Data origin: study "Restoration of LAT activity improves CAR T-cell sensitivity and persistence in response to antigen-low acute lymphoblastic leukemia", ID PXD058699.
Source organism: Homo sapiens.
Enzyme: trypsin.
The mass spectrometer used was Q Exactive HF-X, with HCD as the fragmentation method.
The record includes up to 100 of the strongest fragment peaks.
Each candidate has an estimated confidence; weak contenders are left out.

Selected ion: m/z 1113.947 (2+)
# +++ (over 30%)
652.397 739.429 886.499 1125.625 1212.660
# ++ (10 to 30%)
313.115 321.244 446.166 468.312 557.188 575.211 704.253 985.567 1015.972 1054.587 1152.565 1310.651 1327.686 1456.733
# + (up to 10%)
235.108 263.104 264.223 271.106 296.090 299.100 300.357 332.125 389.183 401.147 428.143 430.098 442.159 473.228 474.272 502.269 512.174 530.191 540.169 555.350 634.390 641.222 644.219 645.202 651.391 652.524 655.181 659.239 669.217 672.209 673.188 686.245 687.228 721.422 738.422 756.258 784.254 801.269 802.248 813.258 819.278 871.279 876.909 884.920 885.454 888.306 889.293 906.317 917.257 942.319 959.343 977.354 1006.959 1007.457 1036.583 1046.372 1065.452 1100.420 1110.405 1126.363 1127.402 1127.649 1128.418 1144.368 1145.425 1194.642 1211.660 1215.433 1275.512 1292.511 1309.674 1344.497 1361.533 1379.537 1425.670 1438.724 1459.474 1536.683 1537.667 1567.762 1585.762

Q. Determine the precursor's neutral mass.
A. Applying (m/z − 1.00728) × 2 yields 2225.879 Da.

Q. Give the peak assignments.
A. 264.223 y2 | 321.244 y3 | 468.312 y4 | 555.350 y5 | 652.397 y6 | 739.429 y7 | 886.499 y8 | 985.567 y9 | 1152.565 y10 | 1425.670 y13 | 263.104 b2 | 430.098 b3 | 673.188 b5 | 917.257 b7 | 634.390 y6-H2O | 721.422 y7-H2O | 1054.587 y10-H3PO4 | 1125.625 y11-H3PO4 | 1212.660 y12-H3PO4 | 1327.686 y13-H3PO4 | 1456.733 y14-H3PO4 | 1536.683 y14-H2O | 1537.667 y14-NH3 | 1585.762 y15-H3PO4 | 332.125 b3-H3PO4 | 446.166 b4-H3PO4 | 575.211 b5-H3PO4 | 655.181 b5-H2O | 704.253 b6-H3PO4 | 819.278 b7-H3PO4 | 906.317 b8-H3PO4 | 977.354 b9-H3PO4 | 235.108 a2 | 389.183 int. PSFG | 502.269 int. PSFGL

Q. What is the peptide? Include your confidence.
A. FDS[Phospho]NEEDSAS[Phospho]VFSPSFGLK[Label:2H(4)] [99%]

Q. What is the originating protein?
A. DNA topoisomerase 2-beta (TOP2B, Q02880), residues 1464 to 1482.

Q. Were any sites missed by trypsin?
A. It has none.

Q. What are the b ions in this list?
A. b2, b3, b5 and b7.